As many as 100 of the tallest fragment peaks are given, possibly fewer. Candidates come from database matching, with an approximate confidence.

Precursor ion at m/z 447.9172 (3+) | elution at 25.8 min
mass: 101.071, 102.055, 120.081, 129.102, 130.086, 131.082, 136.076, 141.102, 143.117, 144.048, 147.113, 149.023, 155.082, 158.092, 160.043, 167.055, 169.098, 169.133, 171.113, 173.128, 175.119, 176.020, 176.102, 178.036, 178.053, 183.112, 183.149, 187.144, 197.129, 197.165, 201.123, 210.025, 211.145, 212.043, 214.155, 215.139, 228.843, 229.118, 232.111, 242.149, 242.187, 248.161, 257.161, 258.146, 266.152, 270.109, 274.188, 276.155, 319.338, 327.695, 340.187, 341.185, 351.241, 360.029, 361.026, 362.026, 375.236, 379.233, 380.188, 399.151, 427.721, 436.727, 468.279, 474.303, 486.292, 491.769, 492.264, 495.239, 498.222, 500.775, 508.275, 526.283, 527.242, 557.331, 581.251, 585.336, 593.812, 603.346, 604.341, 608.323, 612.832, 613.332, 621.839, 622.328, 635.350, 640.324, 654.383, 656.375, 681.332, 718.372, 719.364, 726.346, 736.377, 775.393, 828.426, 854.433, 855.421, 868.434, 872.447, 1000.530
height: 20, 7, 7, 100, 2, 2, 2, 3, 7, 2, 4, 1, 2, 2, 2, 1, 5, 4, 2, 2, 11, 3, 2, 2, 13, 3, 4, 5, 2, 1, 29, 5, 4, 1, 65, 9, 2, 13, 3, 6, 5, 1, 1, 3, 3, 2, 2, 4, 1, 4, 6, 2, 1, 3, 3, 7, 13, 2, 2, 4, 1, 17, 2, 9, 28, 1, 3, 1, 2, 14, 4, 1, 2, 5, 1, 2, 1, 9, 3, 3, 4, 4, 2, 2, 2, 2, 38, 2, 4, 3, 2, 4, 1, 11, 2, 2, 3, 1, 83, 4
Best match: VEIKPGDEVTVR
ID confidence: secure, 99%
Bond coverage: 11 of 11 | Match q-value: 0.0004 | Neutral mass: 1340.730 Da | Stretches of unproven order: none
Ion assignments:
175.119 → y1
274.188 → y2
375.236 → y3
474.303 → y4
603.346 → y5
718.372 → y6
775.393 → y7
872.447 → y8
436.727 → y8++
500.775 → y9++
621.839 → y11++
229.118 → b2
868.434 → b8
158.092 → y1-NH3
257.161 → y2-NH3
585.336 → y5-H2O
854.433 → y8-H2O
855.421 → y8-NH3
427.721 → y8-H2O++
491.769 → y9-H2O++
492.264 → y9-NH3++
612.832 → y11-H2O++
201.123 → a2
270.109 → PGD internal
399.151 → PGDE internal
468.279 → EIKP internal
498.222 → PGDEV internal
102.055 → imm E
613.332 → y11-H2O++ iso1

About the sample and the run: The enzyme used for digestion was trypsin. Tandem mass spectra were obtained on Q Exactive.